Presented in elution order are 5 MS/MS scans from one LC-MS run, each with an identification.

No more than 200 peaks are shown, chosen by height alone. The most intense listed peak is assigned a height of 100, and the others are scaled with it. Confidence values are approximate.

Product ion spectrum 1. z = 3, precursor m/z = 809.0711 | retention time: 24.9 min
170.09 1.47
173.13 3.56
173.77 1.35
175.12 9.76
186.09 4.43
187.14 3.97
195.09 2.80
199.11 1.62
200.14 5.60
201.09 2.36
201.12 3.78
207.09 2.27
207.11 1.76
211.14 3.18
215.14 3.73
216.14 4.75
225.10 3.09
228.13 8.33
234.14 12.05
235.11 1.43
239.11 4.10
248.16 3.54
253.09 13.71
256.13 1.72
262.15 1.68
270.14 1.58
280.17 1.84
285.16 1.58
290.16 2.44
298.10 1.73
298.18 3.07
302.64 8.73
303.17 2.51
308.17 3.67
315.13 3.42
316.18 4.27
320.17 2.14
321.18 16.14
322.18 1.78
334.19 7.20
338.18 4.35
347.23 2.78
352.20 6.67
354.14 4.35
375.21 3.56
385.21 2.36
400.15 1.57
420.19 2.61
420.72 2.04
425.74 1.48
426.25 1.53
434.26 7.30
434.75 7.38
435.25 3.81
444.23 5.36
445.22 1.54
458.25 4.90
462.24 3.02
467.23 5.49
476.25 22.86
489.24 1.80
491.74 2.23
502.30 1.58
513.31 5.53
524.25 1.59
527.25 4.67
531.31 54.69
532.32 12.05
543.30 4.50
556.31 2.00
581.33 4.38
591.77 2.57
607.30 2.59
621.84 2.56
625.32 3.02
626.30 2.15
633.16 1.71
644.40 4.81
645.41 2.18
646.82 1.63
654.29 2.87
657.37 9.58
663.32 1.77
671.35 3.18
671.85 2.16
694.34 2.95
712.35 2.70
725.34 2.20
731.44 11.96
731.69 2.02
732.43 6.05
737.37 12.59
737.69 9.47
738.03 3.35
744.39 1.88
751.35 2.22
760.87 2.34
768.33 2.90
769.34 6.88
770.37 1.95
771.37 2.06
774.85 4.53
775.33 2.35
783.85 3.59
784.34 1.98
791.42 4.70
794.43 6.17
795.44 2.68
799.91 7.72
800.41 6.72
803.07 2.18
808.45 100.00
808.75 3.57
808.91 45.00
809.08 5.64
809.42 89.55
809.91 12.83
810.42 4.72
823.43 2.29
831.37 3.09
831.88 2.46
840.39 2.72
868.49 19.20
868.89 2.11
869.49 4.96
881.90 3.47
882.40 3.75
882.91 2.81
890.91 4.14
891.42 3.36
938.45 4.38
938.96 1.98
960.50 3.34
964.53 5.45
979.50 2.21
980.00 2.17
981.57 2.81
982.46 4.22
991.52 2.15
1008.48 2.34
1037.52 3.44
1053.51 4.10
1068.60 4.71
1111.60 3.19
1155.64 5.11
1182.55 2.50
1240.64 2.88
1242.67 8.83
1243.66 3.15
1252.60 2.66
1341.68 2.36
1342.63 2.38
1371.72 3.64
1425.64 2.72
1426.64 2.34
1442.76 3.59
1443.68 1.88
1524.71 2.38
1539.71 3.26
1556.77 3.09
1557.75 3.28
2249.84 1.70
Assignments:
  531.31 y5
  868.49 y8
  321.18 y3
  253.09 internal HD
  737.37 y22^3+
  234.14 y2
  532.32 y5 13C
  731.44 y7
  737.69 y22^3+ 13C
  1242.67 y12
  434.75 y8^2+
  434.26 y4
  334.19 b3-H2O
  769.34 b8
  352.20 b3
  809.08 prec^3+ 13C
  513.31 y5-H2O
  467.23 b4
  964.53 y9-NH3
  1155.64 y11
  644.40 y6
  216.14 y2-H2O
  1068.60 y10
  527.25 b11^2+
  186.09 internal NA
  938.45 b19-H2O^2+
  338.18 internal SIH
  354.14 internal THD
  982.46 b10
  890.91 b18^2+
  1053.51 b11
  239.11 internal TH
  187.14 a2
  201.12 internal SI
  882.40 b18-H2O^2+ 13C
  215.14 b2
  1371.72 y13
  1442.76 y14
  808.75 prec^3+
  173.13 internal SI-CO
  881.90 b18-H2O^2+
  315.13 internal NAE
  891.42 b18^2+ 13C
  738.03 y22^3+ 13C2
  1539.71 b16-NH3
  211.14 internal IP
  225.10 internal HS
  1556.77 y15
  298.18 internal SIP
  981.57 y9
  882.91 b18-H2O^2+ 13C2
  1425.64 b15-H2O
  607.30 b6-H2O
  591.77 b12^2+
  621.84 y12^2+
  303.17 y3-H2O
  1182.55 b12
  385.21 internal PLSS
  201.09 internal AE
  1426.64 b15-H2O 13C
  207.09 internal HS-H2O
  491.74 b10^2+
  751.35 b8-H2O
  979.50 y20^2+
  803.07 prec-NH3^3+
  645.41 y6 13C
  320.17 internal SIH-H2O
  938.96 b19-H2O^2+ 13C
  770.37 b16-NH3^2+
  280.17 internal SIP-H2O
  322.18 y3 13C
  524.25 b5
  426.25 y8-H2O^2+ 13C
  425.74 y8-H2O^2+
Best hit: LTHDGTSGVNAESSSIHSIPLSSK with an M+1 precursor
Match confidence: 0.99
Cleavages seen: 19 of 23

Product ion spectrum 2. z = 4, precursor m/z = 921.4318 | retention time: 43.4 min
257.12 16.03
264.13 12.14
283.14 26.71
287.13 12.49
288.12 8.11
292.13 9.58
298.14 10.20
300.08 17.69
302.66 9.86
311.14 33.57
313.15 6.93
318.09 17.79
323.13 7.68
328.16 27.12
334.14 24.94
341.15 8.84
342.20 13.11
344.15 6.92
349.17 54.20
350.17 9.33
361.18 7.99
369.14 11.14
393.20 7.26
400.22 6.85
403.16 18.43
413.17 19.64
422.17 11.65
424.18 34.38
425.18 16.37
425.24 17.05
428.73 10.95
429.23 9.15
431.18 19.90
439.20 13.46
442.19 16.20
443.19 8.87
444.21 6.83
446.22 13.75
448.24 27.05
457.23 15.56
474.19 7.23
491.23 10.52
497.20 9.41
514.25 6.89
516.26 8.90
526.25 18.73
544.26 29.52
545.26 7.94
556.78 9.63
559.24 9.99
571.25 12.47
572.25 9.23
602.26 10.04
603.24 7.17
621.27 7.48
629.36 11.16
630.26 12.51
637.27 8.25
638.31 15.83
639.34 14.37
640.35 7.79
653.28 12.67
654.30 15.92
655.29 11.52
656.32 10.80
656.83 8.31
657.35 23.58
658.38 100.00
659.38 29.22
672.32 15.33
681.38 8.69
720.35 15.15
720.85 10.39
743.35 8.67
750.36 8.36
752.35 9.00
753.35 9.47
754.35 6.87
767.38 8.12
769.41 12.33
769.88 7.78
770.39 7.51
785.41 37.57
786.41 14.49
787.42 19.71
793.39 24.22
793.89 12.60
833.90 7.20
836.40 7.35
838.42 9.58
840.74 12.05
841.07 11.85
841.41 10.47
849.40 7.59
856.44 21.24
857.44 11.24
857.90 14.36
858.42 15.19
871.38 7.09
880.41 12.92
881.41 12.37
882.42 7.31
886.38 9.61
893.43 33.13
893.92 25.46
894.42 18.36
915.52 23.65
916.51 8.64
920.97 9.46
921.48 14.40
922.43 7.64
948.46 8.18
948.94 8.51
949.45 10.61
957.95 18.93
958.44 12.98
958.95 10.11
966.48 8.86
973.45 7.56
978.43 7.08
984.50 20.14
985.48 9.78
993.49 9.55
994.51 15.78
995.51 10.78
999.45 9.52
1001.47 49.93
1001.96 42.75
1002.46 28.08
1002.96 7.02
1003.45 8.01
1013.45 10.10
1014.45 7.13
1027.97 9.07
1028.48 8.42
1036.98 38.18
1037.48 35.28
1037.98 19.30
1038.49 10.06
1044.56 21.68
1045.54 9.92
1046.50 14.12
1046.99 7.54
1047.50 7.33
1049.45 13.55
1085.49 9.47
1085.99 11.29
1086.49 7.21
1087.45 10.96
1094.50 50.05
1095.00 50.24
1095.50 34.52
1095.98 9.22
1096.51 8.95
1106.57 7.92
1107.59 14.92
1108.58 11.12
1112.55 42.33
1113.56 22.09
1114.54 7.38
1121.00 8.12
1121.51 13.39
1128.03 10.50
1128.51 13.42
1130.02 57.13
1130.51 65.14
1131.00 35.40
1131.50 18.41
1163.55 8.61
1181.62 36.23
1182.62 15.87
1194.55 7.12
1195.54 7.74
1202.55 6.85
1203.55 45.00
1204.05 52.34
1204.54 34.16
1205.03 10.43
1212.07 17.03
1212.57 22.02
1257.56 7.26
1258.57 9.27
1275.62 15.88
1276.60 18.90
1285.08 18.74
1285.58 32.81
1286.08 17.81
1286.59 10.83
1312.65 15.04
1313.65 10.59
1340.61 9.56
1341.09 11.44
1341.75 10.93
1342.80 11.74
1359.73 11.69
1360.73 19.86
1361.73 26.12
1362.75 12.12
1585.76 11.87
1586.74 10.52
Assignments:
  658.38 y6
  1130.51 y20^2+ 13C
  1130.02 y20^2+
  349.17 y3
  1204.05 y21^2+ 13C
  1095.00 y19^2+ 13C
  1094.50 y19^2+
  1001.47 y17^2+
  1203.55 y21^2+
  1001.96 y17^2+ 13C
  1112.55 b10
  1036.98 y18^2+
  785.41 b7
  1181.62 y10
  1131.00 y20^2+ 13C2
  1037.48 y18^2+ 13C
  1095.50 y19^2+ 13C2
  1204.54 y21^2+ 13C2
  893.43 y15^2+
  1285.58 y22^2+ 13C
  544.26 b5
  659.38 y6 13C
  1002.46 y17^2+ 13C2
  328.16 internal QAQ
  448.24 y4
  334.14 internal FAD
  793.39 y13^2+
  915.52 y8
  657.35 b6
  1113.56 b10 13C
  1044.56 y9
  856.44 b8
  984.50 b9
  431.18 internal LDDS
  787.42 y7
  1037.98 y18^2+ 13C2
  957.95 y16^2+
  1285.08 y22^2+
  526.25 b5-H2O
  1131.50 y20^2+ 13C3
  1286.08 y22^2+ 13C2
  318.09 internal DDS
  300.08 internal DDS-H2O
  425.24 internal PLVD
  257.12 internal QQ
  1275.62 b11
  1182.62 y10 13C
  457.23 b4
  1312.65 y11
  786.41 b7 13C
  639.34 b6-H2O
  857.90 y14^2+
  1046.50 y27^3+
  439.20 internal QYF
  1121.51 y20-NH3^2+
  342.20 b3
  793.89 y13^2+ 13C
  769.41 y7-H2O
  264.13 internal QY-CO
  1585.76 y13
  1085.99 y19-H2O^2+ 13C
  857.44 b8 13C
  629.36 a6
  1286.59 y22^2+ 13C3
  949.45 y16-NH3^2+
  1313.65 y11 13C
  491.23 internal AQQY
  1038.49 y18^2+ 13C3
  292.13 internal QY
  838.42 b8-H2O
  1340.61 y23-NH3^2+
  1085.49 y19-H2O^2+
  497.20 internal YFAD
  350.17 y3 13C
  1027.97 y18-H2O^2+
  966.48 b9-H2O
  948.94 y16-H2O^2+
  1028.48 y18-H2O^2+ 13C
  1121.00 y20-H2O^2+
  767.38 b7-H2O
  288.12 internal ASE
  849.40 y14-NH3^2+
  1086.49 y19-H2O^2+ 13C2
  1194.55 y21-H2O^2+
  1002.96 y17^2+ 13C3
  344.15 internal LDD
  400.22 internal SLQA
Best hit: LLDDSLQAQQYFADASEAESWMHEKEPLVDSK with an M+2 precursor
Match confidence: 0.99
Cleavages seen: 25 of 31

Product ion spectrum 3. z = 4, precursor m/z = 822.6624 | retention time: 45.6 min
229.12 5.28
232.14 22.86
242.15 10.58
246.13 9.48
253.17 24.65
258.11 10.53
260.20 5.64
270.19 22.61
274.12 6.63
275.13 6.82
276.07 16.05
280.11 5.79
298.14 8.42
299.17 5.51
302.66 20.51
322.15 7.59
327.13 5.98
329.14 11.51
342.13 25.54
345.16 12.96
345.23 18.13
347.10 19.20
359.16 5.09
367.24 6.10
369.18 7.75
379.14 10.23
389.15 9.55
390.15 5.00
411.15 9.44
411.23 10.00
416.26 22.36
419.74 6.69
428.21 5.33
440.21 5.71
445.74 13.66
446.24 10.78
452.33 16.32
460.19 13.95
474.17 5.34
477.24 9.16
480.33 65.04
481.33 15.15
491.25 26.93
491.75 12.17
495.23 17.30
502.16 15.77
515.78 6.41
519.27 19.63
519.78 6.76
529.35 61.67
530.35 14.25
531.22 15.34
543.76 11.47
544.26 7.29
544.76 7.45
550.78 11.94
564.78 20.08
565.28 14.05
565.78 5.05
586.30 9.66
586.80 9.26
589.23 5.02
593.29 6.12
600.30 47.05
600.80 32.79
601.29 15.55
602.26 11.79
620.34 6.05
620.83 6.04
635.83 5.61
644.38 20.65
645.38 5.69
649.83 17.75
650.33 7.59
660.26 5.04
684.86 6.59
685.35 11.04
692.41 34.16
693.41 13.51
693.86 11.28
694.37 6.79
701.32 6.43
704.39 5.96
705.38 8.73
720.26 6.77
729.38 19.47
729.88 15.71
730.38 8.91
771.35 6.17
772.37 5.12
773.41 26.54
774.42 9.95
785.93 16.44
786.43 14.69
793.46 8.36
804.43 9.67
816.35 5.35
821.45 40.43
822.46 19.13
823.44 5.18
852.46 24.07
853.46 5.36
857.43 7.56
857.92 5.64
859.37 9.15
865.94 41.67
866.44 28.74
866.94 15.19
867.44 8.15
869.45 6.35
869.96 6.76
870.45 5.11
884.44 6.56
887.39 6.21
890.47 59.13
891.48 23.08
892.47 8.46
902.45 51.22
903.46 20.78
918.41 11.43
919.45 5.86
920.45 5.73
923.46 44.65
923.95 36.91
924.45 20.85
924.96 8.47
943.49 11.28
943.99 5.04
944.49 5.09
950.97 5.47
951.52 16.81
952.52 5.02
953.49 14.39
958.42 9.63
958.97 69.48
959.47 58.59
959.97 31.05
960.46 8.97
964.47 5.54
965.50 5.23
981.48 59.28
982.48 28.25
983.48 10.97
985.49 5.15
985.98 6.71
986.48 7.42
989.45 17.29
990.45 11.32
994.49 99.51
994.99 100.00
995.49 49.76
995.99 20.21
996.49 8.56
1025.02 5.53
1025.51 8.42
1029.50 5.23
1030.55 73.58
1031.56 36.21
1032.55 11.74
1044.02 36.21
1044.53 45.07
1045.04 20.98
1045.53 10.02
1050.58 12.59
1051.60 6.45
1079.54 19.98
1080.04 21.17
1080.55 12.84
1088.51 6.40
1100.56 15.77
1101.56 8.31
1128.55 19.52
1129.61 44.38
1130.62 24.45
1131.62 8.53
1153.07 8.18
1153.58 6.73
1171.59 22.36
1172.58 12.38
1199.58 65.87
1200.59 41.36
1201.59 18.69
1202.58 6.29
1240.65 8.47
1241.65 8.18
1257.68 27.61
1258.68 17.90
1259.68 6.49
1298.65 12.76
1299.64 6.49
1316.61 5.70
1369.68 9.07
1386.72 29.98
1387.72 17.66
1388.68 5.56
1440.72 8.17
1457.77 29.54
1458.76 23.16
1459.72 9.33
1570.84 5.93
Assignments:
  994.99 y18^2+ 13C
  994.49 y18^2+
  1030.55 y9
  958.97 y17^2+
  1199.58 b10
  480.33 b4
  529.35 y5
  981.48 b8
  959.47 y17^2+ 13C
  902.45 y8
  995.49 y18^2+ 13C2
  600.30 b10^2+
  1044.53 y19^2+ 13C
  923.46 y16^2+
  1129.61 y10
  865.94 y15^2+
  1200.59 b10 13C
  923.95 y16^2+ 13C
  1031.56 y9 13C
  1044.02 y19^2+
  692.41 b6
  600.80 b10^2+ 13C
  959.97 y17^2+ 13C2
  1386.72 y12
  1457.77 y13
  866.44 y15^2+ 13C
  982.48 b8 13C
  1257.68 y11
  491.25 b8^2+
  773.41 y7
  342.13 internal PDE
  253.17 b2-NH3
  1130.62 y10 13C
  1458.76 y13 13C
  232.14 y2
  270.19 b2
  416.26 y4
  1171.59 a10
  1080.04 y20^2+ 13C
  924.45 y16^2+ 13C2
  903.46 y8 13C
  644.38 y6
  995.99 y18^2+ 13C3
  564.78 b9^2+
  1079.54 y20^2+
  1128.55 b9
  729.38 y13^2+
  347.10 internal ADC[+57.0215]
  1201.59 b10 13C2
  345.23 y3
  1258.68 y11 13C
  649.83 b11^2+
  1387.72 y12 13C
  785.93 y14^2+
  452.33 a4
  276.07 internal DC[+57.0215]
  1100.56 a9
  729.88 y13^2+ 13C
  601.29 b10^2+ 13C2
  866.94 y15^2+ 13C2
  481.33 b4 13C
  786.43 y14^2+ 13C
  953.49 a8
  530.35 y5 13C
  565.28 b9^2+ 13C
  460.19 internal ADC[+57.0215]L
  693.41 b6 13C
  345.16 internal C[+57.0215]LA
  1080.55 y20^2+ 13C2
  1298.65 b11
  491.75 b8^2+ 13C
  329.14 internal AEQ
  693.86 y12^2+
  685.35 b12^2+
  983.48 b8 13C2
  242.15 internal AVA
  258.11 internal EQ
  379.14 internal C[+57.0215]FA
  411.23 b7^2+
  774.42 y7 13C
  804.43 b7-NH3
  389.15 internal DC[+57.0215]L
  246.13 internal C[+57.0215]L-CO
  1369.68 b12
  960.46 y17^2+ 13C3
  730.38 y13^2+ 13C2
  1131.62 y10 13C2
  1240.65 y11-NH3
  1101.56 a9 13C
  1153.07 y21^2+
  1241.65 y11-NH3 13C
  1440.72 b13
  867.44 y15^2+ 13C3
  650.33 b11^2+ 13C
  857.43 y15-NH3^2+
  694.37 y12^2+ 13C
  274.12 internal C[+57.0215]L
  684.86 y12-H2O^2+
  884.44 y8-H2O
  1259.68 y11 13C2
  1299.64 b11 13C
  515.78 y9^2+
  367.24 b3
  620.34 y11-H2O^2+
  1570.84 y14
  645.38 y6 13C
  428.21 internal AEQV
  229.12 internal DL
  985.49 y18-H2O^2+
  565.78 b9^2+ 13C2
Best hit: LRPIPDEC[+57.0215]FAVAADC[+57.0215]LAEQVKEEDLALGR with an M+2 precursor
Match confidence: 0.99
Cleavages seen: 25 of 28

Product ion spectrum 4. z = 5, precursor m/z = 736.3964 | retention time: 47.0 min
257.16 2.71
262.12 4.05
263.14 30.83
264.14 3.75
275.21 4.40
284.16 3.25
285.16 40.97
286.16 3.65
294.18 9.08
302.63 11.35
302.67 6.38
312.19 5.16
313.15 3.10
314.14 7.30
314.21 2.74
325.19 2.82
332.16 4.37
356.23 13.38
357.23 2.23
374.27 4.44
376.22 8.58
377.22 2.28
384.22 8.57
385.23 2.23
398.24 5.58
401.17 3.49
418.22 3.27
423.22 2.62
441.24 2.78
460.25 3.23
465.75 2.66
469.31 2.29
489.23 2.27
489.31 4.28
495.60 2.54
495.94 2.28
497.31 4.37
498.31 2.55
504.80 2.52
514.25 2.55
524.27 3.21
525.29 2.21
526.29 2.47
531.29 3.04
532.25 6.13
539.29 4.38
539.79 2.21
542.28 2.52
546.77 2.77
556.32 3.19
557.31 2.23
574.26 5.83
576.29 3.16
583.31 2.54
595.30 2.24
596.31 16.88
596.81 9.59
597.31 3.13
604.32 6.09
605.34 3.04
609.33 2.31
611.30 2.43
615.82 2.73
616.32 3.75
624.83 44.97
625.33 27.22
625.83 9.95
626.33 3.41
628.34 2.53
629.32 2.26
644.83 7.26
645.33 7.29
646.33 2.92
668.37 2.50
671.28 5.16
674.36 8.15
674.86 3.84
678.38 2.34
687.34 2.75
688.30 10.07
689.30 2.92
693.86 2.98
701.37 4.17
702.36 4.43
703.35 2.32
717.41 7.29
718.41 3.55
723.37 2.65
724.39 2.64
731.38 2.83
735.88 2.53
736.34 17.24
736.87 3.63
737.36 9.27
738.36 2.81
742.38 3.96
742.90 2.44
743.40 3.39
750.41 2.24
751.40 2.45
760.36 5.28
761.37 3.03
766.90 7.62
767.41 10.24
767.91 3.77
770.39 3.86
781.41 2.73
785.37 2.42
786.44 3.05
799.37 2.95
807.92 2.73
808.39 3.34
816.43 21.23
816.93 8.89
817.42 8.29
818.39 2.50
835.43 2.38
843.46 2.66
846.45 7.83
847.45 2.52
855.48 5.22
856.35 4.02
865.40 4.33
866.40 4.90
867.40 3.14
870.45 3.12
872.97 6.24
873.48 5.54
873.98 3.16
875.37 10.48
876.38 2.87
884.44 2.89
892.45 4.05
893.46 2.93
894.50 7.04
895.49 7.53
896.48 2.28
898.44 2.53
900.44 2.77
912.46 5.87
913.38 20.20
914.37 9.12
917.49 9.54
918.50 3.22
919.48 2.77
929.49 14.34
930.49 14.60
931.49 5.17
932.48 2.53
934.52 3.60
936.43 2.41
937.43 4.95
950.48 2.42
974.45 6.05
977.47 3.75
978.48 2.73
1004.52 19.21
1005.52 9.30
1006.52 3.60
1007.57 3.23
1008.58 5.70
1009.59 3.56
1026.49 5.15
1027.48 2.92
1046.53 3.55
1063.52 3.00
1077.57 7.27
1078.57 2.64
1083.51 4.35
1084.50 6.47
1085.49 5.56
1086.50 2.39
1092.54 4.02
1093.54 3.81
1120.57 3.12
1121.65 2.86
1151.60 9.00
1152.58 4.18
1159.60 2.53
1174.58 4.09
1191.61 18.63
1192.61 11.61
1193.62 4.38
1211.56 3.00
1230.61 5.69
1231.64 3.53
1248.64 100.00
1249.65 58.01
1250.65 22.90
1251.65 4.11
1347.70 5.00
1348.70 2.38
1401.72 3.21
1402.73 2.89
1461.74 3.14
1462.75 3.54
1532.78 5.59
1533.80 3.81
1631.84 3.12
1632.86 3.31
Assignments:
  1248.64 y11
  1249.65 y11 13C
  624.83 y11^2+
  285.16 internal VAN
  263.14 b2
  625.33 y11^2+ 13C
  1250.65 y11 13C2
  816.43 b14^2+
  1004.52 y9
  1191.61 b10
  596.31 b10^2+
  930.49 b8
  1192.61 b10 13C
  625.83 y11^2+ 13C2
  596.81 b10^2+ 13C
  917.49 y8
  1005.52 y9 13C
  294.18 internal PIT-H2O
  1151.60 y10
  816.93 b14^2+ 13C
  376.22 b3
  384.22 internal VANV
  674.36 y12^2+
  846.45 y7
  766.90 y14^2+
  645.33 b11^2+ 13C
  717.41 y6
  1077.57 b9
  644.83 b11^2+
  872.97 y16^2+
  604.32 y5
  1230.61 y11-H2O
  1532.78 y14
  398.24 internal IVAN
  873.48 y16^2+ 13C
  931.49 b8 13C
  312.19 internal PIT
  1347.70 y12
  374.27 y3
  275.21 y2
  1193.62 b10 13C2
  539.29 b9^2+
  332.16 internal PFS
  489.31 y4
  701.37 b12^2+
  1251.65 y11 13C3
  1174.58 b10-NH3
  262.12 internal NF
  674.86 y12^2+ 13C
  264.14 b2 13C
  616.32 y11-NH3^2+
  286.16 internal VAN 13C
  1006.52 y9 13C2
  718.41 y6 13C
  1462.75 y13 13C
  1231.64 y11-NH3
  626.33 y11^2+ 13C3
  743.40 b13-NH3^2+
  918.50 y8 13C
  1401.72 b12
  576.29 y10^2+
  873.98 y16^2+ 13C2
  1461.74 y13
  597.31 b10^2+ 13C2
  1631.84 b14
  313.15 internal PQS
  1402.73 b12 13C
  731.38 y13^2+
  325.19 internal NPI
  314.21 internal SLI
  807.92 b14-NH3^2+
  615.82 y11-H2O^2+
  465.75 b8^2+
  1078.57 b9 13C
  847.45 y7 13C
  542.28 internal PITET
  742.90 b13-H2O^2+
  1348.70 y12 13C
  377.22 b3 13C
  385.23 internal VANV 13C
  539.79 b9^2+ 13C
Best hit: VYLKPQSNFNPITETSLIVANVPFSAEIDDVKK with an M+1 precursor
Match confidence: 0.99
Cleavages seen: 22 of 32

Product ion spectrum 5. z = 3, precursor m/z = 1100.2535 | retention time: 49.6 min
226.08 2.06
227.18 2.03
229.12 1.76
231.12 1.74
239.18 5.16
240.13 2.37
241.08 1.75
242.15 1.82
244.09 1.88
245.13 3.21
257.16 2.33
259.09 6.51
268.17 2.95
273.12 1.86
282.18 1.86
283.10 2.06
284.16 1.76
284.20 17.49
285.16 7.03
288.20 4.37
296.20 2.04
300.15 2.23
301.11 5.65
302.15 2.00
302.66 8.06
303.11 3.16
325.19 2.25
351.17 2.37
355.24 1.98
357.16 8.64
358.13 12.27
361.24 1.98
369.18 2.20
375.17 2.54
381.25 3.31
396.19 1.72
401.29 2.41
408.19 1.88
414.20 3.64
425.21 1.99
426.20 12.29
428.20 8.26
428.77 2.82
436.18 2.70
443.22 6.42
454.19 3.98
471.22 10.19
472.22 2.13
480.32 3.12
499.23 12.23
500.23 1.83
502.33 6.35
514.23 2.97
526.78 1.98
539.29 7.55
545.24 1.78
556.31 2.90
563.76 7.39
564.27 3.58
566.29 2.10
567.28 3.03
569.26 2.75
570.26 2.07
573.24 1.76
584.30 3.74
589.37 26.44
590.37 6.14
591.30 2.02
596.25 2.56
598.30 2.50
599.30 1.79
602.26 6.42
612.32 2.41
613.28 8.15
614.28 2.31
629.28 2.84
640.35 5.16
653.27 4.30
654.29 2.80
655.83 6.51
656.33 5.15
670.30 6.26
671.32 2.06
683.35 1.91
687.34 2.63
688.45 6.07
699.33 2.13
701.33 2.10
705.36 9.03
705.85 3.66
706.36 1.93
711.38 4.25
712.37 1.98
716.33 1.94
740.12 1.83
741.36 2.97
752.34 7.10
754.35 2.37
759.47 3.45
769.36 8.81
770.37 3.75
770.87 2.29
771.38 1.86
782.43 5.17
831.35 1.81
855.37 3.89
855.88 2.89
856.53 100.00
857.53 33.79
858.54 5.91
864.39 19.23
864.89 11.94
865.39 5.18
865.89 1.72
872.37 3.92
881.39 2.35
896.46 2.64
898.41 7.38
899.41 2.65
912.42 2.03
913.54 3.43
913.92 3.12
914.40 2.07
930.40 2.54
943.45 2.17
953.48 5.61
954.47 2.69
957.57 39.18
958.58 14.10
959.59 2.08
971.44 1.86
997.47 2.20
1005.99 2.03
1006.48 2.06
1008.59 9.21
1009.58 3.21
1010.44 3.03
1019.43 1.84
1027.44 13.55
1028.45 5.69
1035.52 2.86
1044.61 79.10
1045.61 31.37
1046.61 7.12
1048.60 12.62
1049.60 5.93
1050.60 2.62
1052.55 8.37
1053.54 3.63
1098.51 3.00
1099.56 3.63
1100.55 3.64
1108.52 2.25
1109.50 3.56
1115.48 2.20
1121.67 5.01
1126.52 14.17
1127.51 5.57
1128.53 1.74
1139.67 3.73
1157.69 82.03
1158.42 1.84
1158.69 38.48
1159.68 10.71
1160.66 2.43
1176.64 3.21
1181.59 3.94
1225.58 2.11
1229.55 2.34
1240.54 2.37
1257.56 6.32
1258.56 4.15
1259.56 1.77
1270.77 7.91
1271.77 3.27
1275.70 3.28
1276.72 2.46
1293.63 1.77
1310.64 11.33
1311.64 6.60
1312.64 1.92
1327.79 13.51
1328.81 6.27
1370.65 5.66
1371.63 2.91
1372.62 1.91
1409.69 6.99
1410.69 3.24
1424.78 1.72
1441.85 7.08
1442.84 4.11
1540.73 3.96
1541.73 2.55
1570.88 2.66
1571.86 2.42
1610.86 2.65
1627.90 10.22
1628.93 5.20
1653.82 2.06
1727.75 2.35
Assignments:
  856.53 y8
  1157.69 y11
  1044.61 y10
  957.57 y9
  1158.69 y11 13C
  857.53 y8 13C
  1045.61 y10 13C
  589.37 y5
  284.20 b3
  958.58 y9 13C
  1327.79 y13
  499.23 internal PVC[+57.0215]AA
  1310.64 b13
  1627.90 y16
  357.16 internal PVC[+57.0215]
  1052.55 b11
  428.20 internal PVC[+57.0215]A
  1270.77 y12
  1046.61 y10 13C2
  1441.85 y14
  285.16 internal NGI
  1409.69 b14
  1311.64 b13 13C
  259.09 internal EE
  502.33 y4
  1328.81 y13 13C
  590.37 y5 13C
  301.11 internal GEN
  953.48 b10
  782.43 b8
  640.35 b6
  288.20 y2
  711.38 b7
  1442.84 y14 13C
  1181.59 b12
  1139.67 y11-H2O
  414.20 internal IGEN
  759.47 y7
  381.25 b4
  1271.77 y12 13C
  1410.69 b14 13C
  303.11 internal C[+57.0215]AA
  480.32 b5
  268.17 internal PAV
  1035.52 b11-NH3
  428.77 y8^2+
  1570.88 y15
  1610.86 y16-NH3
  896.46 b9
  401.29 y3
  300.15 internal IGE
  283.10 internal GEN-H2O
  226.08 internal EN-H2O
  296.20 internal VPV
  227.18 internal IL
  1312.64 b13 13C2
  244.09 internal EN
  1293.63 b13-NH3
  229.12 internal VE
  241.08 internal EE-H2O
Best hit: AIVPVC[+57.0215]AANGVEEVM[+15.9949]IGENGILSTPAVSTIIR with an M+2 precursor
Match confidence: 0.99
Cleavages seen: 26 of 31

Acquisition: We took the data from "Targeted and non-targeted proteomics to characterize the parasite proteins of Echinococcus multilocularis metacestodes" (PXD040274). Species sampled: Echinococcus multilocularis. Proteolysis: trypsin. The fragments were produced by HCD.